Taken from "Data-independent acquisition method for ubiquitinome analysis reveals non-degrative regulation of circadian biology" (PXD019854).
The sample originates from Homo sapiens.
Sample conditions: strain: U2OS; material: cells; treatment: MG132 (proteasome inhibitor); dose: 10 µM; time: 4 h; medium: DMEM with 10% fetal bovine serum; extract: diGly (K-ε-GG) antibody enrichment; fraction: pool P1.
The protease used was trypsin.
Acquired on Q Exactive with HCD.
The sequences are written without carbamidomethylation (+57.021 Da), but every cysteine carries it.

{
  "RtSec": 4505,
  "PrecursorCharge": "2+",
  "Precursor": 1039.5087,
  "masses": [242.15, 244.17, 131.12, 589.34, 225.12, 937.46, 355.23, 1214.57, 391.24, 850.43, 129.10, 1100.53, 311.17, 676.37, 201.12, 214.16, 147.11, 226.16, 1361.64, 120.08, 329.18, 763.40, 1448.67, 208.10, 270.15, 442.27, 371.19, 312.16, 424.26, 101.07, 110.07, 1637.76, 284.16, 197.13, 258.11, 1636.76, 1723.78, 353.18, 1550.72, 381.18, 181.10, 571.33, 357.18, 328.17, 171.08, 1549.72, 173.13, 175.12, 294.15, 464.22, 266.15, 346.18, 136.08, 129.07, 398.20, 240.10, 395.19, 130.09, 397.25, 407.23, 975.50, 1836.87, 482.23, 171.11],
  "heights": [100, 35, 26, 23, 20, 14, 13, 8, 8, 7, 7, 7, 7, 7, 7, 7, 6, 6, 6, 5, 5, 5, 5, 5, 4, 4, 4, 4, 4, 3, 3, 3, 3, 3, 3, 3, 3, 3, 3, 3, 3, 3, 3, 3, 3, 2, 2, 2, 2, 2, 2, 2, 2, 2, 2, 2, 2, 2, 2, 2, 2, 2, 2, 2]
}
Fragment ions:
m/z 147.11: y1
m/z 244.17: y2
m/z 391.24: y3
m/z 589.34: y5
m/z 676.37: y6
m/z 763.40: y7
m/z 850.43: y8
m/z 937.46: y9
m/z 1100.53: y10
m/z 1214.57: y11
m/z 1361.64: y12
m/z 1448.67: y13
m/z 1549.72: y14
m/z 1636.76: y15
m/z 1723.78: y16
m/z 1836.87: y17
m/z 242.15: b2
m/z 355.23: b3
m/z 442.27: b4
m/z 129.10: y1-H2O
m/z 130.09: y1-NH3
m/z 226.16: y2-H2O
m/z 571.33: y5-H2O
m/z 225.12: b2-NH3
m/z 424.26: b4-H2O
m/z 214.16: a2
m/z 173.13: int LS-CO
m/z 201.12: int LS
m/z 311.17: int QLS-H2O
m/z 328.17: int PTF-H2O
m/z 329.18: int QLS
m/z 346.18: int PTF
m/z 101.07: Q immonium
m/z 120.08: F immonium
m/z 136.08: Y immonium
m/z 1550.72: y14+i
m/z 1637.76: y15+i
First choice: LQLSSTSFNYSSSSPTFPK
Confidence: 0.99
Formula: C93H140N22O32; Precursor error: +1.2 ppm; From protein: Polycomb group protein ASXL1 (ASXL1, Q8IXJ9); Location: 1447-1465; Organism: Homo sapiens; Order not fixed by the main ion series: L1-Q2, P15-T16